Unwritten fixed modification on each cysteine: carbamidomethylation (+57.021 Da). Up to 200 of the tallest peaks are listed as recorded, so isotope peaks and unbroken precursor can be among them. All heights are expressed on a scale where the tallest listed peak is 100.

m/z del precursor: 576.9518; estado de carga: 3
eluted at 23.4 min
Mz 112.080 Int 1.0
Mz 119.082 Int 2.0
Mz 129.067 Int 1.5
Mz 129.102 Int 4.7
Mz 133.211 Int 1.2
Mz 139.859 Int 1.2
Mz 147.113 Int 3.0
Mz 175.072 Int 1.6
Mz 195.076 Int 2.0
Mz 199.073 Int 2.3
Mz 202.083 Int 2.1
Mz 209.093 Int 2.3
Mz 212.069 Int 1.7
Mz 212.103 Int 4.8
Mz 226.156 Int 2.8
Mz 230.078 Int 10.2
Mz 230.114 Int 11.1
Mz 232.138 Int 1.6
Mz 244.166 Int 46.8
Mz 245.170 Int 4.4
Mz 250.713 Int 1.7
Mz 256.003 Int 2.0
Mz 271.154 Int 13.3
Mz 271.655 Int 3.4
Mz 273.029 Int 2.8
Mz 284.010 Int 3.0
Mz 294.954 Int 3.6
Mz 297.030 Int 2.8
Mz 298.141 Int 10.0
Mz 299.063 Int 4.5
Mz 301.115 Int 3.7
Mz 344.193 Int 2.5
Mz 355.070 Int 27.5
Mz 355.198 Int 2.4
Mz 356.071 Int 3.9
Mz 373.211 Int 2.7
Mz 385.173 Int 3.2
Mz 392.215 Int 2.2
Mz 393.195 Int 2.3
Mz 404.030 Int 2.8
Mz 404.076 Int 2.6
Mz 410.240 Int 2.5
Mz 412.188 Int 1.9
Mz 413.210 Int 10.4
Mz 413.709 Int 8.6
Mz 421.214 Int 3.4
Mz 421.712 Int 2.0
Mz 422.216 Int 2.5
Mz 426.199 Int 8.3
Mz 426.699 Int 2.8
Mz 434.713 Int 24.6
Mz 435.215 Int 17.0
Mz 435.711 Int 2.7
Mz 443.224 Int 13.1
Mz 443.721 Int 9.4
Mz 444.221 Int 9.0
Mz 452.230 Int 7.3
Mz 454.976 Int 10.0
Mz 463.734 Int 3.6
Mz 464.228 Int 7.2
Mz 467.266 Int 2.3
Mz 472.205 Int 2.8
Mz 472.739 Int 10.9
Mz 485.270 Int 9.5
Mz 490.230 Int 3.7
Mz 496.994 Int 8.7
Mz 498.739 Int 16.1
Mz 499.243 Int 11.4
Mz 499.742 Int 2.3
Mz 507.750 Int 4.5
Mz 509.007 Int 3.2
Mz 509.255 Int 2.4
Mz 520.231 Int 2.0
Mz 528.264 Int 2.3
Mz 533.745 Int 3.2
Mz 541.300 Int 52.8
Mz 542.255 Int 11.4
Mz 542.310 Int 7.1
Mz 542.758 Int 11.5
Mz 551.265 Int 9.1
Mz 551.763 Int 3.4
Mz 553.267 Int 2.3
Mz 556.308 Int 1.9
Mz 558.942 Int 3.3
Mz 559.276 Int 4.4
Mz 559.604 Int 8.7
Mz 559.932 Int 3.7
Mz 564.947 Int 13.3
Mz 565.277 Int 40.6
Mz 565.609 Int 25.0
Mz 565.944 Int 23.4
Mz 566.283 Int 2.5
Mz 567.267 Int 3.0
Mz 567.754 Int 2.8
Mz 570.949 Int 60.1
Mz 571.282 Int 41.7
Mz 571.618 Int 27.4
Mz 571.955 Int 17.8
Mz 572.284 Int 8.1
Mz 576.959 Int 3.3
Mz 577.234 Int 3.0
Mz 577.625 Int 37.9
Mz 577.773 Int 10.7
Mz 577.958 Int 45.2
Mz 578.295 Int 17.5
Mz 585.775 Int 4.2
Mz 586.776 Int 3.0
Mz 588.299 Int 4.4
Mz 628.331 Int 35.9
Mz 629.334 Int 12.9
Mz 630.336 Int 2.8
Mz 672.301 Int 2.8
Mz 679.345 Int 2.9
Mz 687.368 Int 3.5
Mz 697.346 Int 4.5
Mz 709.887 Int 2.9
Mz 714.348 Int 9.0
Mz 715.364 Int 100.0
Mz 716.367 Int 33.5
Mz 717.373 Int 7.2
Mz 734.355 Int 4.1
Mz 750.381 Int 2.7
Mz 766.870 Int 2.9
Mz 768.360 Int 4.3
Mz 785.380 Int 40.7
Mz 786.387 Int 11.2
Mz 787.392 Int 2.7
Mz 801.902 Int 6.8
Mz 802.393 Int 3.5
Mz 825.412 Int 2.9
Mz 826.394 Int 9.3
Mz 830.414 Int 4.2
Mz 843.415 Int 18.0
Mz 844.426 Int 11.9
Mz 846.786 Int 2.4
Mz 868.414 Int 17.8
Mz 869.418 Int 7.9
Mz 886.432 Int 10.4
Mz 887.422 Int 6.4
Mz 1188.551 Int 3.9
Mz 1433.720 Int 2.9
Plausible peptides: {"DNAKIDGATQSSPAEPK": "99%"}
Modified residues: none | Formula: C71H117N21O29 | Theoretical neutral mass: 1727.8326 Da | Backbone bonds with an ion: 11 of 16 | Order taken from the database: D1-N2, K4-G7, P13-A14
Peaks accounted for:
internal GA 129.067
y1-H2O 129.102
y1 147.113
internal SS 175.072
a2 202.083
b2-H2O 212.069
internal TQ-H2O 212.103
y2-H2O 226.156
b2 230.078
internal TQ 230.114
y2 244.166
y2 iso1 245.170
y5^2 271.154
y5^2 iso1 271.655
internal PAE 298.141
b3 301.115
y3-H2O 355.198
y3 373.211
internal SPAE 385.173
b8^2 393.195
b4-NH3 412.188
y8-H2O^2 413.210
y8-H2O^2 iso1 413.709
b9-H2O^2 434.713
b9-H2O^2 iso1 435.215
y9-H2O^2 463.734
y9-NH3^2 464.228
y9^2 472.739
b10-H2O^2 498.739
b10-H2O^2 iso1 499.243
b10-H2O^2 iso2 499.742
b10^2 507.750
y5 541.300
b11-H2O^2 542.255
b11-H2O^2 iso1 542.758
b11^2 551.265
b11^2 iso1 551.763
precursor-H2O^3 570.949
precursor-H2O^3 iso1 571.282
precursor-H2O^3 iso2 571.618
precursor-H2O^3 iso3 571.955
b12-H2O^2 585.775
y6 628.331
y6 iso1 629.334
y6 iso2 630.336
y7-H2O 697.346
b7 714.348
y7 715.364
y7 iso1 716.367
y7 iso2 717.373
b8-NH3 768.360
b8 785.380
b8 iso1 786.387
b8 iso2 787.392
y8-H2O 825.412
y8-NH3 826.394
y8 843.415
b9-H2O 868.414
b9-H2O iso1 869.418
b9 886.432
b12 1188.551

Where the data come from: The sample was prepared from Homo sapiens. Protease: trypsin. Fragmented using HCD.